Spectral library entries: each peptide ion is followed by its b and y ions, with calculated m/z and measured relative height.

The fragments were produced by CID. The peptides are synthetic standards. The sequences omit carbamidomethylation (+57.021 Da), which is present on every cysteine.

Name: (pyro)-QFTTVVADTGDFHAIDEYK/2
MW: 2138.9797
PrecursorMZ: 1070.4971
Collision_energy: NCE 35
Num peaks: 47
310.18 5 y2
360.16 3 b3
439.22 12 y3
461.20 10 b4
554.25 22 y4
560.27 36 b5
569.26 4 y9++
597.77 11 y10++
648.30 7 y11++
659.34 36 b6
667.33 21 y5
701.82 3 b13++
705.81 5 y12++
730.38 16 b7
737.34 6 b14++
738.37 35 y6
741.33 14 y13++
790.86 20 y14++
793.88 11 b15++
840.40 15 y15++
845.40 9 b8
851.39 6 b16++
875.43 28 y7
890.92 19 y16++
915.91 8 b17++
941.45 19 y17++
946.45 15 b9
997.44 21 b18++
1003.47 9 b10
1014.98 19 y18++
1022.49 61 y8
1118.50 7 b11
1137.52 16 y9
1194.54 44 y10
1265.57 5 b12
1295.59 85 y11
1402.63 17 b13
1410.62 68 y12
1473.66 13 b14
1481.65 100 y13
1580.72 52 y14
1586.75 22 b15
1679.79 5 y15
1701.78 20 b16
1830.82 13 b17
1881.89 1 y17
1993.88 13 b18

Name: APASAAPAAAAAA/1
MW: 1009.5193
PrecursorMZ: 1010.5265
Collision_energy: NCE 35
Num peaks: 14
398.20 4 b5
469.24 7 b6
542.29 42 y7
566.29 5 b7
613.33 10 y8
637.33 14 b8
684.37 1 y9
708.37 31 b9
771.40 3 y10
779.40 46 b10
842.44 2 y11
850.44 74 b11
921.48 100 b12
939.49 2 y12

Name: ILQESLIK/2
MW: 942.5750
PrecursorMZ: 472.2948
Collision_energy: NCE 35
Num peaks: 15
147.11 2 y1
227.18 28 b2
260.20 3 y2
355.23 7 b3
359.21 13 y6++
373.28 4 y3
415.75 16 y7++
460.31 4 y4
484.28 2 b4
571.31 1 b5
589.36 18 y5
684.39 3 b6
717.41 100 y6
797.48 5 b7
830.50 9 y7

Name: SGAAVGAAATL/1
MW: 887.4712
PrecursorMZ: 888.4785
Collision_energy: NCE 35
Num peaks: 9
386.20 3 b5
503.28 5 y6
514.26 9 b7
585.30 22 b8
602.35 6 y7
656.34 58 b9
673.39 8 y8
744.43 4 y9
757.38 100 b10

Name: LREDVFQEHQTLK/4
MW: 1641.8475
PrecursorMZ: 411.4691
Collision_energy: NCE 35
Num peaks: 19
257.63 10 b4++
270.19 2 b2
295.16 2 y7+++
307.17 16 b5++
313.68 1 y5++
344.18 42 y8+++
377.20 3 y9+++
378.21 7 y6++
380.70 7 b6++
399.24 2 b3
442.24 15 y7++
444.73 2 b7++
489.30 1 y4
510.60 6 y12+++
514.26 20 b4
515.77 100 y8++
565.30 7 y9++
613.33 18 b5
755.40 1 y6